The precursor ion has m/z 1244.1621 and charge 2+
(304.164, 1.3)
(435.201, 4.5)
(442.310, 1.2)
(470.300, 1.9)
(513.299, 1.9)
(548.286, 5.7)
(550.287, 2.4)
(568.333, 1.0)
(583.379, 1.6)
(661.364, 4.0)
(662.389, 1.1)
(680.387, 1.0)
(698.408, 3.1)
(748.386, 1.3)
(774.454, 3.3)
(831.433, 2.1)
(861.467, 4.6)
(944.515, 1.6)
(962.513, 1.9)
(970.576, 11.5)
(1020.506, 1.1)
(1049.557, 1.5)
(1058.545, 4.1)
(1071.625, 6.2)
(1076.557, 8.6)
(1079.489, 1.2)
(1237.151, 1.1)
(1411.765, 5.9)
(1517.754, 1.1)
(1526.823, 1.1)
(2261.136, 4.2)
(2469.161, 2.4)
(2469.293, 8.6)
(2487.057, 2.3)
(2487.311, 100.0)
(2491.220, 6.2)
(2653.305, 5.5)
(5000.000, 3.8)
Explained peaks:
304.164 → y2
435.201 → y3
470.300 → b5
548.286 → y4
583.379 → b6
661.364 → y5
680.387 → b7-H2O
698.408 → b7
774.454 → y6
861.467 → b8
944.515 → b9-H2O
962.513 → b9
970.576 → y8
1058.545 → b10-H2O
1071.625 → y9
1076.557 → b10
1411.765 → y12
1517.754 → b14
2261.136 → y20
2487.311 → precursor
Match: LIGSVIDYTNPDQTPVLLIMER
How sure: 0.99
Mods: none
Precursor mass error: +0.2 ppm
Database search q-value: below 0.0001
Order taken from the database: G3-V5, P11-Q13, P15-V16, E21-R22

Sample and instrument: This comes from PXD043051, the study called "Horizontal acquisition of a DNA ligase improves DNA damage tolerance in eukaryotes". Sample source (organism): Adineta vaga. Conditions of this sample: material: whole animal soluble protein extract. Proteins were cut into peptides with trypsin. Instrument used: timsTOF Pro.